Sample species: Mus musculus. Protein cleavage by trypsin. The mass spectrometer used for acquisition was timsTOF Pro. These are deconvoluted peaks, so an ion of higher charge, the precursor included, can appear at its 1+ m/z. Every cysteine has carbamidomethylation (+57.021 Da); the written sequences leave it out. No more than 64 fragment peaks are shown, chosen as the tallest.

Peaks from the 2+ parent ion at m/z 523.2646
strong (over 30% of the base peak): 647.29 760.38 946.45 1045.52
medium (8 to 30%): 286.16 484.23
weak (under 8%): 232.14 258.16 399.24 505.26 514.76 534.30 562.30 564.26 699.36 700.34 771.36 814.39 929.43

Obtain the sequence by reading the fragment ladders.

Converting the precursor at m/z 523.2646 (2+) to neutral mass gives 1044.515 Da.

y series, read from the C-terminus, starting from water plus a proton (19.018):
y2 232.14: +213.12 = a gap, perhaps G + R, or N + V
y4 484.23: +252.09 = a gap, perhaps D + H
y5 647.29: +163.06 = Y
y6 760.38: +113.09 = L/I
y7 946.45: +186.07 = W
MH+ exceeds the last y ion by 99.07, corresponding to V

Stepping through the b ions from the N-terminus, beginning from a proton (1.007):
b2 286.16: +285.15 = a gap, perhaps E + R, or V + W
b3 399.24: +113.08 = L/I
b4 562.30: +163.06 = Y
b5 699.36: +137.06 = H
b6 814.39: +115.03 = D
Delta mass, final b ion to full peptide (MH+ minus water): 213.12 = a gap, perhaps G + R, or N + V

Reading, N- to C-terminus: VWLYHD(213.12 Da) (unresolved stretches are given as masses). Any L could be I.

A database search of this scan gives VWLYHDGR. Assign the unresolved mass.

GR accounts for the 213.12 gap (calc. 213.123).
Its calculated mass is 1044.514 Da, and the precursor gives 1044.515.

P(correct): 0.99
Assigned peaks:
m/z 232.14: y2
m/z 258.16: a2
m/z 286.16: b2
m/z 399.24: b3
m/z 484.23: y4
m/z 562.30: b4
m/z 647.29: y5
m/z 699.36: b5
m/z 760.38: y6
m/z 814.39: b6
m/z 929.43: y7-NH3
m/z 946.45: y7
m/z 1045.52: parent